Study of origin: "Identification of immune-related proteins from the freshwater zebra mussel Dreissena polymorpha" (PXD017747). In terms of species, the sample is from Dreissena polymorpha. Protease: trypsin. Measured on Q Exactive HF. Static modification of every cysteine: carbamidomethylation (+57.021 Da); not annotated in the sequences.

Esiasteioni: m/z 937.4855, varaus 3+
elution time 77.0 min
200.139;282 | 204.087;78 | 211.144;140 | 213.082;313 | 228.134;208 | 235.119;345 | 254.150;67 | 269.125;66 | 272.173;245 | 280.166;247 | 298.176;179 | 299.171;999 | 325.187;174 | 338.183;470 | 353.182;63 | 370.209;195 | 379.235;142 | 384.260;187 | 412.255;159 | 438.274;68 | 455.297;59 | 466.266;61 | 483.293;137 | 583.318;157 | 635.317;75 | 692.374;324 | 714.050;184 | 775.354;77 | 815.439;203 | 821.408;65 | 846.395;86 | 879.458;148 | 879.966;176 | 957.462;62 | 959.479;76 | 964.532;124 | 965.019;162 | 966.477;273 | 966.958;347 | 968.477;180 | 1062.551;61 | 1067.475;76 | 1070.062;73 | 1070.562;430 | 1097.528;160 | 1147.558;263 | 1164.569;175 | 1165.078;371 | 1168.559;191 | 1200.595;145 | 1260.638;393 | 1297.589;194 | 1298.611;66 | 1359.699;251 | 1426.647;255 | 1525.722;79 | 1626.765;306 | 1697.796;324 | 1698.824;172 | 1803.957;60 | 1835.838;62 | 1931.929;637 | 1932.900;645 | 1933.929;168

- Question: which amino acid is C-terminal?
  R = arginine.

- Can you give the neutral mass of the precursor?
  Computed: 2809.435 Da. Method: (m/z − 1.00728) × 3.

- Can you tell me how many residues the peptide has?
  Its length is 26 residues.

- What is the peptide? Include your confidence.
  LANIAPLSVPHATVEEAEFEGYSIPR - 98%

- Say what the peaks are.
  - 272.173: y2
- 692.374: y6
- 821.408: y7
- 968.477: y8
- 1097.528: y9
- 1168.559: y10
- 1297.589: y11
- 1426.647: y12
- 1525.722: y13
- 1626.765: y14
- 1697.796: y15
- 1931.929: y17
- 966.477: y17^2
- 1164.569: y21^2
- 299.171: b3
- 412.255: b4
- 483.293: b5
- 228.134: y4-NH3^2
- 338.183: y6-NH3^2
- 957.462: y17-H2O^2
- 466.266: b5-NH3
- 384.260: a4
- 455.297: a5
- 211.144: PL internal
- 235.119: PH internal
- 280.166: PLS-H2O internal
- 298.176: PLS internal
- 370.209: ANIA internal
- 635.317: PHATVE internal
- 1165.078: y21^2+i

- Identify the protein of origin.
  Cytochrome P450 (DPMN_027918, A0A9D4RFM8), residues 331 to 356 (other genes whose proteins hold it: 1).

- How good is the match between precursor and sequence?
  Taking 937.4835 as the calculated m/z, the error equals +2.1 ppm.

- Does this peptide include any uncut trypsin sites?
  Missed sites: 0.